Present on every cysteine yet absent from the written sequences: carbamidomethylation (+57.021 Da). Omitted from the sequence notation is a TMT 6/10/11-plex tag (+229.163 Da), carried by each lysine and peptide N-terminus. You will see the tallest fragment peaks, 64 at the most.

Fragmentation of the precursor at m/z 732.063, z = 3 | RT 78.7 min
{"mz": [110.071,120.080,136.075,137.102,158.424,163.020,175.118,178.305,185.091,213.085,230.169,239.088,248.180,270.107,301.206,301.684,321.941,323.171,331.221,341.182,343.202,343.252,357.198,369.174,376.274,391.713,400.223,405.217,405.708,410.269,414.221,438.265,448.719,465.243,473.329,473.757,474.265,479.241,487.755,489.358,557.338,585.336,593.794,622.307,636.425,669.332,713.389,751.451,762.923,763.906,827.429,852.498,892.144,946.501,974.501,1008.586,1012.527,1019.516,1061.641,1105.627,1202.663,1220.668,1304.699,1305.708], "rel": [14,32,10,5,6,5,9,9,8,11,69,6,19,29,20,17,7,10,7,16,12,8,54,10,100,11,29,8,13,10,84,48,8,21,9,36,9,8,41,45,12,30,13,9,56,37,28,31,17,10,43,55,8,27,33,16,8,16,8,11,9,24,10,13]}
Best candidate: AHFQNFPN[Deamidated]GVTDFIK (confidence 98%)
Mods: deamidation on N8 | Calculated monoisotopic mass: 2193.1624 Da | Explained intensity: 71% | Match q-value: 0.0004 | Neutral mass: 2193.167 Da
Peak annotations: 110.071 is imm H, 120.080 is imm F, 185.091 is internal-PN[Deamidated]-28, 213.085 is internal-PN[Deamidated], 230.169 is cleaved tag, 270.107 is internal-PN[Deamidated]G, 301.206 is b1, 357.198 is b4^2, 369.174 is internal-PN[Deamidated]GV, 376.274 is y1, 405.217 is b5-18^2, 405.708 is b5-17^2, 410.269 is a2, 414.221 is b5^2, 438.265 is b2, 479.241 is b6-17^2, 487.755 is b6^2, 489.358 is y2, 557.338 is a3, 585.336 is b3, 593.794 is b8^2, 622.307 is b9^2, 636.425 is y3, 713.389 is b4, 751.451 is y4, 827.429 is b5, 852.498 is y5, 946.501 is a6, 974.501 is b6, 1008.586 is y7, 1202.663 is y9-18, 1220.668 is y9

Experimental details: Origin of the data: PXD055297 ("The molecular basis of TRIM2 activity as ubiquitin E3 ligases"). Species in the dataset: Homo sapiens and Mus musculus. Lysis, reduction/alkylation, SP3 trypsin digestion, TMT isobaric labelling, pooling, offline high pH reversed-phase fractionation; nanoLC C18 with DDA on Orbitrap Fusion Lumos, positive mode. Sample conditions: method: TMT isobaric labelling, high pH reversed-phase fractionation, nanoLC-MS/MS DDA; fraction: fraction 3. The digestion used trypsin. Fragmented by HCD.